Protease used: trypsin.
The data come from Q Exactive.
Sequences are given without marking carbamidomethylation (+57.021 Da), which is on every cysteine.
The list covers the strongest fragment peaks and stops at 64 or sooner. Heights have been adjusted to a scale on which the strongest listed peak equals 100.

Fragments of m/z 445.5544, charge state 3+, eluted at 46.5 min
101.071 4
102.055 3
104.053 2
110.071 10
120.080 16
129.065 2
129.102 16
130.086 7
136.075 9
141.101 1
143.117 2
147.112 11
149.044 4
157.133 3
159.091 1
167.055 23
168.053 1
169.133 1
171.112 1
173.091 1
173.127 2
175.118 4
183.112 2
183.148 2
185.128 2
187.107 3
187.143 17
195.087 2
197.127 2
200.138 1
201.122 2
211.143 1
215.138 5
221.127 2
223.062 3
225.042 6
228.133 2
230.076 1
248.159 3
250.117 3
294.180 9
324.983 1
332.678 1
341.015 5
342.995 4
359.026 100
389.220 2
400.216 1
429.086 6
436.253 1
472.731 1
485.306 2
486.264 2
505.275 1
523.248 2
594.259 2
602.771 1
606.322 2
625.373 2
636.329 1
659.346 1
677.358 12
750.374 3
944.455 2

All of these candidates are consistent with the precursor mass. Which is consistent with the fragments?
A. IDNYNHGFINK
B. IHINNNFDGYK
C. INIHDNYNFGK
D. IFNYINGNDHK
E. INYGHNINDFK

Candidate E: INYGHNINDFK.

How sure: 99%
Fragment matches: immonium H (110.07), immonium F (120.08), y1-18 (129.10), y1-17 (130.09), immonium Y (136.08), y1 (147.11), a2 (200.14), b2 (228.13), y2 (294.18), y8^2 (472.73), y4 (523.25), y10-17^2 (602.77), y5 (636.33), y6 (750.37), y8 (944.46)